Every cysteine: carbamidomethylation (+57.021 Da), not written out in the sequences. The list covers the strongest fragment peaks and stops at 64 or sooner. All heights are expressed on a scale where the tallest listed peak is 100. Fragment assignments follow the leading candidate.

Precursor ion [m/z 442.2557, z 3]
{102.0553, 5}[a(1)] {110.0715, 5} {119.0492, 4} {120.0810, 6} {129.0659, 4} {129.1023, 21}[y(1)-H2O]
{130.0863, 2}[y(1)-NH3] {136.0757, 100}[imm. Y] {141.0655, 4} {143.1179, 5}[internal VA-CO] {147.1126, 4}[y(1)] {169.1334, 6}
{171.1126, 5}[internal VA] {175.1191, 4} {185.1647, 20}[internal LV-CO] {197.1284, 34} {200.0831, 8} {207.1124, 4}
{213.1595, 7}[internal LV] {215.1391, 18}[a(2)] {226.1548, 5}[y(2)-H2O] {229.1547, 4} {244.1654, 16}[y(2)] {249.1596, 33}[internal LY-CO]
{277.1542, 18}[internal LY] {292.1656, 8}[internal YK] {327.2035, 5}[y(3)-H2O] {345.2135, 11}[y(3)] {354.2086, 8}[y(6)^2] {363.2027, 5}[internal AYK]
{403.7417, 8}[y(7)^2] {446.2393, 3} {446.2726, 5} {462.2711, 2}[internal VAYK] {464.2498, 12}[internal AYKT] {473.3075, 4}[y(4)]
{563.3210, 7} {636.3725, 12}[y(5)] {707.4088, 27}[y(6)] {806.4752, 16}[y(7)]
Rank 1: ELYLVAYKTPK
P(correct): 0.99
Mods: none
Chemical formula: C64H101N13O17
Calculated mass: 1323.7438 Da
Matched intensity: 80%
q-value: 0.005
Order not fixed by the main ion series: E1-L4

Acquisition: The sample originates from Rattus norvegicus. Sample conditions: method: nanoLC-MS/MS, data-dependent acquisition, label-free. Protease used: trypsin.